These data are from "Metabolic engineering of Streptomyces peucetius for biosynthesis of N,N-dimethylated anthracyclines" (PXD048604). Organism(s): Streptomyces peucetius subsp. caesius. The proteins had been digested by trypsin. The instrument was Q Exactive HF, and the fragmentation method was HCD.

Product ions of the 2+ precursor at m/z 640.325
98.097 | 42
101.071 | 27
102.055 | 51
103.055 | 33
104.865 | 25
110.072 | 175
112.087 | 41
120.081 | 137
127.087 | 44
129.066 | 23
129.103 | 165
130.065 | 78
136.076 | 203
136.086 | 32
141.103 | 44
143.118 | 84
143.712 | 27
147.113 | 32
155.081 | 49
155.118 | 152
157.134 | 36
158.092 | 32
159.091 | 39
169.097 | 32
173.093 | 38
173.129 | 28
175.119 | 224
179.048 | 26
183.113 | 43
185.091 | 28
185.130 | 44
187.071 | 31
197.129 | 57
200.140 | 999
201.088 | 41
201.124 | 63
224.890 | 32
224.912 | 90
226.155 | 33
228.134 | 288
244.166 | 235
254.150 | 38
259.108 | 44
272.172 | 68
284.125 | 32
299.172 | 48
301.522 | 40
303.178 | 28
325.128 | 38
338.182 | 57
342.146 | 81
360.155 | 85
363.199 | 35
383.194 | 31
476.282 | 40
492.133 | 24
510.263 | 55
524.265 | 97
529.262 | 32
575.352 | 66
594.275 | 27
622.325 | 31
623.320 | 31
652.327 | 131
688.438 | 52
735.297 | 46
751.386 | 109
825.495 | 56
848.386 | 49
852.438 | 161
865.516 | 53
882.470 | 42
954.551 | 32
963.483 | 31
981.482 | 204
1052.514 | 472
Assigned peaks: 101.071 = Q immonium | 102.055 = E immonium | 112.087 = R-17 immonium | 136.076 = Y immonium | 157.134 = internal LA-28 | 158.092 = y1-17 | 159.091 = W immonium | 173.093 = internal AE-28 | 173.129 = internal TV-28 | 175.119 = y1 | 183.113 = internal TV-18 | 185.130 = internal LA | 200.140 = a2 | 201.088 = internal AE | 201.124 = internal TV | 228.134 = b2 | 299.172 = b3 | 338.182 = y2 | 524.265 = y3 | 529.262 = b5 | 652.327 = y4 | 751.386 = y5 | 852.438 = y6 | 963.483 = y7-18 | 981.482 = y7 | 1052.514 = y8
Peptide call: (+57.02)-GLAETVQWYR
P(correct): 0.65
Alternative assignments: n/a